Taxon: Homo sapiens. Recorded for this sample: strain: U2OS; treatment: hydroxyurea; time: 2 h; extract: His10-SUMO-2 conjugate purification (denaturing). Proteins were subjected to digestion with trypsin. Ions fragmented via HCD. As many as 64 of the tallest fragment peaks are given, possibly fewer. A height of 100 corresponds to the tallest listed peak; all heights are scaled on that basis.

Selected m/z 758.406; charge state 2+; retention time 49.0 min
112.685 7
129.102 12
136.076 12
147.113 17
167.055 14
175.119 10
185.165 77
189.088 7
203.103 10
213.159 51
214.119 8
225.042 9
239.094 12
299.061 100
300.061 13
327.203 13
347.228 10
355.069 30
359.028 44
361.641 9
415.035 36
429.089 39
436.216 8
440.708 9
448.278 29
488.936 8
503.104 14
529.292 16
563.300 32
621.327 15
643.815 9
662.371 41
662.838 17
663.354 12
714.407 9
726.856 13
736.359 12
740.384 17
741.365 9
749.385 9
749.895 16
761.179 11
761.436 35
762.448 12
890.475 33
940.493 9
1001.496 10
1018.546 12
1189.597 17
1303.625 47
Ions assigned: 147.113 (y_1), 347.228 (y_3), 448.278 (y_4), 563.300 (y_5), 662.371 (y_6), 761.436 (y_7), 890.475 (y_8), 1018.546 (y_9), 1189.597 (y_11), 1303.625 (y_12), 213.159 (b_2), 327.203 (b_3), 129.102 (y_1-H2O), 1001.496 (y_9-NH3), 643.815 (y_12-NH3^2), 185.165 (a_2), 749.385 (parent-H2O^2), 749.895 (parent-NH3^2), 189.088 (internal-TS)
Best candidate: VLNGNQQ(deam)VVDTSLK
Conf.: 95%
Close rivals: -
Theoretical neutral mass: 1514.7940 Da | Bond coverage: 10 of 13 | From protein: FMR1-interacting protein NUFIP2 (NUFIP2, Q7Z417) | Position in protein: 123-136 | Neutral mass: 1514.797 Da | Residues whose order the peaks leave open: V1-L2, G4-N5, S12-L13